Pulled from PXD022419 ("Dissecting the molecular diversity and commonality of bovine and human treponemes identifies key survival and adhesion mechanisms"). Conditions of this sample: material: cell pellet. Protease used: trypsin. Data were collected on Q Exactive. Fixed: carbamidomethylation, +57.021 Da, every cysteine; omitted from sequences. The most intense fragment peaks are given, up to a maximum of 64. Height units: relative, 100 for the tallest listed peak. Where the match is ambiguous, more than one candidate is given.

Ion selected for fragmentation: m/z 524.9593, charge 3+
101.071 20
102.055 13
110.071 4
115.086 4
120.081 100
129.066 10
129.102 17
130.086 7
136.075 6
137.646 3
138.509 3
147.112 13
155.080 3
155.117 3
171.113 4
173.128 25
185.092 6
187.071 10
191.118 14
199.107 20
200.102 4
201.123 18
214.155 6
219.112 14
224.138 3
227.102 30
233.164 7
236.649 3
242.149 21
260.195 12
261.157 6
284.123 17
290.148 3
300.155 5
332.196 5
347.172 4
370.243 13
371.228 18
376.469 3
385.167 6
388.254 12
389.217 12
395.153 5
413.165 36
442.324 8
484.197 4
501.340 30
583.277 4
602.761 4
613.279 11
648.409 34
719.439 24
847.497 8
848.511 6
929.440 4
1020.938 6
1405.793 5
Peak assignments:
- 147.112: y1
- 260.195: y2
- 388.254: y3
- 501.340: y4
- 648.409: y5
- 719.439: y6
- 847.497: y8
- 201.123: b2
- 613.279: b6
- 129.102: y1-18
- 130.086: y1-17
- 370.243: y3-18
- 371.228: y3-17
- 173.128: a2
- 129.066: GA internal
- 171.113: IG internal
- 185.092: SP internal
- 187.071: EG internal
- 191.118: AF-28 internal
- 199.107: PE-28 internal
- 200.102: GAA internal
- 214.155: IQ-28 internal
- 219.112: AF internal
- 227.102: PE internal
- 233.164: FI-28 internal
- 242.149: IQ internal
- 261.157: FI internal
- 284.123: PEG internal
- 290.148: AAF internal
- 300.155: GEI internal
- 332.196: AFI internal
- 347.172: GAAF internal
- 389.217: FIQ internal
- 413.165: PEGE internal
- 101.071: Q immonium
- 102.055: E immonium
- 120.081: F immonium
Best candidate: LSPEGEIGAAFIQLK, 99%
Modified residues: none | Elemental formula: C72H117N17O22 | Calculated mass: 1571.8559 Da | Matched intensity: 88% | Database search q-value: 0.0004 | Protein match: Uncharacterized protein (HMPREF9195_01478, A0AA87NQQ0) | Protein positions: 455-469 | Measured neutral mass: 1571.856 Da | Residues whose order the peaks leave open: L1-S2, P3-E6, G8-A9